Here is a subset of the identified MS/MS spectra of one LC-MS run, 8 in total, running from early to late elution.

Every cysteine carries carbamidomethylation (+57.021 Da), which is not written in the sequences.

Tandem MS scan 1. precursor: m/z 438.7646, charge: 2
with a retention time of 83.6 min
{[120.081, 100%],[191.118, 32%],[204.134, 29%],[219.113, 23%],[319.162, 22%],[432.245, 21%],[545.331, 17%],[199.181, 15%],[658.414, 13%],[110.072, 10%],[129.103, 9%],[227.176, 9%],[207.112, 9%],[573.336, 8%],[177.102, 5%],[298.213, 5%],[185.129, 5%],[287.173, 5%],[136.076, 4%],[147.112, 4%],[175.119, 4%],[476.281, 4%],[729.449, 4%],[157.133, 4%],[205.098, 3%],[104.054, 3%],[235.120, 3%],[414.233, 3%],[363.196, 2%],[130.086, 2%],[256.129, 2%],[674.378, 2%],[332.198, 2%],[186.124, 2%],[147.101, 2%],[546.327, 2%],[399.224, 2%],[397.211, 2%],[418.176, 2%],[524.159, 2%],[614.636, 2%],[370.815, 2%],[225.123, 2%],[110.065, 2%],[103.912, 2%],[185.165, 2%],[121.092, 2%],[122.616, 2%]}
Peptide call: FAIIIDGK (99%)
Peak annotations: {"120.081": "imm. F", "129.103": "y1-H2O", "130.086": "y1-NH3", "147.112": "y1", "157.133": "internal-AI-CO", "185.129": "internal-AI", "186.124": "y2-H2O", "191.118": "a2", "199.181": "internal-II-CO", "204.134": "y2", "219.113": "b2", "227.176": "internal-II", "298.213": "internal-AII", "319.162": "y3", "332.198": "b3", "399.224": "internal-IIDG", "414.233": "y4-H2O", "432.245": "y4", "545.331": "y5", "658.414": "y6", "729.449": "y7"}

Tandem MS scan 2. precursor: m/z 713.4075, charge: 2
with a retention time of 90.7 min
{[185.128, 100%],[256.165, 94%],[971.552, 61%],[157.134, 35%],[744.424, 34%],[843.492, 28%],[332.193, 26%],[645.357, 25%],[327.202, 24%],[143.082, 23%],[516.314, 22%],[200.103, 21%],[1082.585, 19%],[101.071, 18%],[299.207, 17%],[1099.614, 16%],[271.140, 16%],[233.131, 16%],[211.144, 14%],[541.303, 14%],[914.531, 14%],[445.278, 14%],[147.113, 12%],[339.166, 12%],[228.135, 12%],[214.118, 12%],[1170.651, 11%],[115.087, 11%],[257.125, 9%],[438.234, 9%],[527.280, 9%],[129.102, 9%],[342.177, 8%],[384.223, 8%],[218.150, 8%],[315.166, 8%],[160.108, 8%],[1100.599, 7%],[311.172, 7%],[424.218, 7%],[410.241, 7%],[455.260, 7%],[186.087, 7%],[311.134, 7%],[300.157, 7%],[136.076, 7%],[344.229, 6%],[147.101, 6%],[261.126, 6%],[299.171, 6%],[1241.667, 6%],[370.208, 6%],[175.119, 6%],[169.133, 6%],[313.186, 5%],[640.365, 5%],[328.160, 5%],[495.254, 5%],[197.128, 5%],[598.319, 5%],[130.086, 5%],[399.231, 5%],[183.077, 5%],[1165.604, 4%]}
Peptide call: LAAAQGAVVEALNAK (99%)
Peak annotations: {"101.071": "imm. Q", "115.087": "internal-AA-CO", "129.102": "y1-H2O", "130.086": "y1-NH3", "143.082": "internal-AA", "147.113": "y1", "157.134": "a2", "185.128": "b2", "186.087": "internal-QG", "200.103": "internal-AQ", "214.118": "internal-AAA", "218.150": "y2", "228.135": "internal-LN", "256.165": "b3", "257.125": "internal-AQG", "271.140": "internal-AAQ", "299.171": "internal-ALN", "299.207": "a4", "300.157": "internal-VEA", "315.166": "y3-NH3", "327.202": "b4", "328.160": "internal-AAQG", "332.193": "y3", "342.177": "internal-AAAQ", "370.208": "internal-ALNA", "438.234": "b5-NH3", "445.278": "y4", "455.260": "b5", "495.254": "b6-NH3", "516.314": "y5", "541.303": "y11-H2O^2", "645.357": "y6", "744.424": "y7", "843.492": "y8", "914.531": "y9", "971.552": "y10", "1082.585": "y11-NH3", "1099.614": "y11", "1170.651": "y12"}

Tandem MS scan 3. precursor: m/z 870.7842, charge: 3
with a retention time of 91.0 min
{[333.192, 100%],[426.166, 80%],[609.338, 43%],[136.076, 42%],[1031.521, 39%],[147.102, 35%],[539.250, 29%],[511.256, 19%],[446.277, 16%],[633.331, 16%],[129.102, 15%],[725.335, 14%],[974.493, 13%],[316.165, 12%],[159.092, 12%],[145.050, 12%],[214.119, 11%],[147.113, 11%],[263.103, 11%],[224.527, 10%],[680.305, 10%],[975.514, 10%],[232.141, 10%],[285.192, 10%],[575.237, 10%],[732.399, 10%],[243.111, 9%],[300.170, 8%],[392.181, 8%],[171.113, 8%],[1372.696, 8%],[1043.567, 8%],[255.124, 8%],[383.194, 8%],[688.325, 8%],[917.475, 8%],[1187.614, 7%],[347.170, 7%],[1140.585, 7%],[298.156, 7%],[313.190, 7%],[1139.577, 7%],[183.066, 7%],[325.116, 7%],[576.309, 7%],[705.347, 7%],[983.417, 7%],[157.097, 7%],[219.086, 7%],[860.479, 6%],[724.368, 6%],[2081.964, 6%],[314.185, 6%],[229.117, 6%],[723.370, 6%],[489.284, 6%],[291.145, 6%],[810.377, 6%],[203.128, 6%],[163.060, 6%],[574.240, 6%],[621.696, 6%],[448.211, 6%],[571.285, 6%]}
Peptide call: AAAVGGAGSVAGGGGVVGGAGVGGGGAVGSGTVGR (90%)
Peak annotations: {"214.119": "b3", "232.141": "y2", "285.192": "a4", "313.190": "b4", "314.185": "y3-NH3", "576.309": "y6", "633.331": "y7", "732.399": "y8", "917.475": "y11", "974.493": "y12", "1031.521": "y13", "1139.577": "b16", "1140.585": "y31-H2O^2", "1187.614": "y15", "1372.696": "y18"}

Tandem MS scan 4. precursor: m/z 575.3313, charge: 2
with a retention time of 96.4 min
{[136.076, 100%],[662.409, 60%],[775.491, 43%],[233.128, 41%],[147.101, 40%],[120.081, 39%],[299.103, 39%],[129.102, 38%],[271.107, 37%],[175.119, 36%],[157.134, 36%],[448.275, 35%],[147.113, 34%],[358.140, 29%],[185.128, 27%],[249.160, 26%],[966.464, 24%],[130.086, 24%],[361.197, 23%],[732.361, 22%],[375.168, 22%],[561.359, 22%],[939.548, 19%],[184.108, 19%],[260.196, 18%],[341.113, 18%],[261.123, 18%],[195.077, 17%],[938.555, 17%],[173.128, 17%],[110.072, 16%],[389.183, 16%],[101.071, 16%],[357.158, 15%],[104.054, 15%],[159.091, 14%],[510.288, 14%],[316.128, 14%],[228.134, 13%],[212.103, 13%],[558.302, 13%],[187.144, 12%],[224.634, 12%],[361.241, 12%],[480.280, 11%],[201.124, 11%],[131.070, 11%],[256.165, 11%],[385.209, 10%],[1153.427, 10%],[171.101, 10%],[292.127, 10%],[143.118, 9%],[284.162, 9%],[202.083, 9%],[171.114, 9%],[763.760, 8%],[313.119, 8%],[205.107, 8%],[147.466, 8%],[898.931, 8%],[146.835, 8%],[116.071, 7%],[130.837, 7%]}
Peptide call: NPYLTLSTLK (99%)
Peak annotations: {"129.102": "y1-H2O", "130.086": "y1-NH3", "136.076": "imm. Y", "147.113": "y1", "184.108": "a2", "195.077": "b2-NH3", "212.103": "b2", "260.196": "y2", "357.158": "b3-H2O", "358.140": "b3-NH3", "361.241": "y3", "375.168": "b3", "448.275": "y4", "561.359": "y5", "662.409": "y6", "775.491": "y7", "938.555": "y8"}

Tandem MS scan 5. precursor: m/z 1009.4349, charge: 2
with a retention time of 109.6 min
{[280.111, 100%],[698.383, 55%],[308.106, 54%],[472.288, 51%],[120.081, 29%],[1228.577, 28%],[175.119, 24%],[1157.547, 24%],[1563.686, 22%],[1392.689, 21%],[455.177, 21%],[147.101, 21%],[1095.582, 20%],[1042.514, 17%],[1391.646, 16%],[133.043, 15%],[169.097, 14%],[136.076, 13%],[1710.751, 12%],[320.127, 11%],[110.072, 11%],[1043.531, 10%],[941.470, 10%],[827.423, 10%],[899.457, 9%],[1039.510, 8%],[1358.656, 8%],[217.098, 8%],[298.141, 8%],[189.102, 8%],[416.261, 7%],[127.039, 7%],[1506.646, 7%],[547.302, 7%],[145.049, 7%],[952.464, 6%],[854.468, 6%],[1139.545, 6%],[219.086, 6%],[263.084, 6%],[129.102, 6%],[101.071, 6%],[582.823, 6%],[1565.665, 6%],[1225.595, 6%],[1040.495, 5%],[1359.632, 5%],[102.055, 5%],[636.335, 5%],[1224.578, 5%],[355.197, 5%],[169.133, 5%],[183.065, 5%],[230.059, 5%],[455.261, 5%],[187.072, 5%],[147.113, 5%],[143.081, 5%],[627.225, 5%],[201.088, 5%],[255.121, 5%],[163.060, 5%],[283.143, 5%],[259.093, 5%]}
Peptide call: CFFGDYADTNEPEPSLR (99%)
Peak annotations: {"102.055": "imm. E", "120.081": "imm. F", "133.043": "a1", "136.076": "imm. Y", "175.119": "y1", "187.072": "internal-AD", "280.111": "a2", "308.106": "b2", "455.177": "b3", "455.261": "y4-NH3", "472.288": "y4", "627.225": "b5", "698.383": "y6", "827.423": "y7", "941.470": "y8", "1042.514": "y9", "1139.545": "y10-H2O", "1157.547": "y10", "1228.577": "y11", "1391.646": "y12", "1563.686": "y14", "1710.751": "y15"}

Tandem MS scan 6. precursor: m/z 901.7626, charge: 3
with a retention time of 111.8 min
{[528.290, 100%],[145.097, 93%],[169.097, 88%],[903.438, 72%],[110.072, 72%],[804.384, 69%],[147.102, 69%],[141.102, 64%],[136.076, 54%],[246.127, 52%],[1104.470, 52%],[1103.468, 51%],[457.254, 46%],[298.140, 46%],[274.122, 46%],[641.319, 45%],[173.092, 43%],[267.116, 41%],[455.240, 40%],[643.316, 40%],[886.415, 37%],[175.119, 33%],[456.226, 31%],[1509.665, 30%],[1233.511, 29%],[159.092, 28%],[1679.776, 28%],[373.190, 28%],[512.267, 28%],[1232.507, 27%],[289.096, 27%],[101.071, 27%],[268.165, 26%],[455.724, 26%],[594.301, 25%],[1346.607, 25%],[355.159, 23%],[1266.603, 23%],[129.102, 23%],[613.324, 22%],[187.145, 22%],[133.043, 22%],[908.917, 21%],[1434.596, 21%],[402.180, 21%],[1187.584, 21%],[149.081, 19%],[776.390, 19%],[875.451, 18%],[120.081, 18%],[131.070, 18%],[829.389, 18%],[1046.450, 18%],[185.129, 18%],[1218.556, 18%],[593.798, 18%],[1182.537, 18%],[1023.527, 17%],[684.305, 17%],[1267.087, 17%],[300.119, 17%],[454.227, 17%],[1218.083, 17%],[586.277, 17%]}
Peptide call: TAPAEGVYVHGLYLEGCGWDAGPQR (90%)
Peak annotations: {"101.071": "imm. Q", "110.072": "imm. H", "133.043": "imm. C(cam)", "136.076": "imm. Y", "145.097": "a2", "159.092": "imm. W", "173.092": "b2", "175.119": "y1", "298.140": "internal-PAE", "355.159": "internal-PAEG", "454.227": "internal-PAEGV", "457.254": "y4", "528.290": "y5", "643.316": "y6", "829.389": "y7", "886.415": "y8", "1046.450": "y9", "1103.468": "y10", "1104.470": "y10 isotope", "1232.507": "y11", "1233.511": "y11 isotope"}

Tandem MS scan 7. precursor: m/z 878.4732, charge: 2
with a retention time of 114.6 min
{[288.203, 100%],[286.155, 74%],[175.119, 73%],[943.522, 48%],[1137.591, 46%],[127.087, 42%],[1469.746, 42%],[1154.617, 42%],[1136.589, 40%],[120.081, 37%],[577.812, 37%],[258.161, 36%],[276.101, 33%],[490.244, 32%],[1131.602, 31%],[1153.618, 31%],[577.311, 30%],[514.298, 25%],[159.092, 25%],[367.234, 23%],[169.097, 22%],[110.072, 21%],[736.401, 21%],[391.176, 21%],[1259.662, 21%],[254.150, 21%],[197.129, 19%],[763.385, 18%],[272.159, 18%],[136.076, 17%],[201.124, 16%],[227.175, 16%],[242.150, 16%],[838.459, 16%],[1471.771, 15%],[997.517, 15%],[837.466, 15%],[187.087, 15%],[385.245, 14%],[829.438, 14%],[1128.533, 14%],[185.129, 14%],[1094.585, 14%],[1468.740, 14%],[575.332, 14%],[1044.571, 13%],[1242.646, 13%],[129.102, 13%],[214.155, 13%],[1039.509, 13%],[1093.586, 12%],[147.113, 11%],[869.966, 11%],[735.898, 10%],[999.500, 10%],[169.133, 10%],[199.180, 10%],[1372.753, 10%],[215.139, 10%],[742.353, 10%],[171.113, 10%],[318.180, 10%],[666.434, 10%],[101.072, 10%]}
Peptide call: VWFGLPAMPSRPELR (99%)
Peak annotations: {"120.081": "imm. F", "159.092": "imm. W", "175.119": "y1", "258.161": "a2", "286.155": "b2", "288.203": "y2", "318.180": "internal-FGL", "391.176": "internal-WFG", "490.244": "b4", "514.298": "y4", "577.311": "y10^2", "577.812": "y10^2 isotope", "735.898": "y13^2", "869.966": "prec-NH3^2", "1136.589": "y10-NH3", "1137.591": "y10-NH3 isotope", "1153.618": "y10", "1154.617": "y10 isotope", "1242.646": "b11", "1468.740": "b13"}

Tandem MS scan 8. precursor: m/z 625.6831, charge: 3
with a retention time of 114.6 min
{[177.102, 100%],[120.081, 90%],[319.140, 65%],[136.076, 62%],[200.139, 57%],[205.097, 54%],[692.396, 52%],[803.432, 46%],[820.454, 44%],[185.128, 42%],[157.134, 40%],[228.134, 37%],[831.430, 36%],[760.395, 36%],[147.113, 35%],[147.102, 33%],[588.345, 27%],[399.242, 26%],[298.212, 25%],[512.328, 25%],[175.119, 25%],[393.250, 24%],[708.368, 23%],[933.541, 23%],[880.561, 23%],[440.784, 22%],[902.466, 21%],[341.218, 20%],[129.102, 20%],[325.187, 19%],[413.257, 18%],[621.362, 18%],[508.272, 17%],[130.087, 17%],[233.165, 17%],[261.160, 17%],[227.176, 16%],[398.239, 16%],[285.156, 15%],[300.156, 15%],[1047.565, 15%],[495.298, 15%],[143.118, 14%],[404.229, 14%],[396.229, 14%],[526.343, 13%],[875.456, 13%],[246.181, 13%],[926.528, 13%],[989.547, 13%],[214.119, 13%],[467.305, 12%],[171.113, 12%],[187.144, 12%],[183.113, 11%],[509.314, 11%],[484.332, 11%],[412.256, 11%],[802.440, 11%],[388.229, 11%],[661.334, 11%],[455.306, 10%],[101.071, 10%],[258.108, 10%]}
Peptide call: ALLVTLGAAYAAGDTVNVR (90%)
Peak annotations: {"136.076": "imm. Y", "157.134": "a2", "175.119": "y1", "185.128": "b2", "298.212": "b3", "388.229": "y3", "588.345": "y5", "760.395": "y7", "831.430": "y8", "902.466": "y9"}

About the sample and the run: Source species: Chlamydomonas reinhardtii. The study asks how different transition zone proteins control the protein composition of cilia in Chlamydomonas reinhardtii. Cilia were isolated from wild type and three transition zone mutants (tctn1, cep290, nphp4) and profiled by label-free proteomics. Experimental condition: strain: 21gr (CC-1690, mt+); genotype: wild type; material: cilia. Cleavage enzyme: trypsin. Setup: Q Exactive HF, HCD.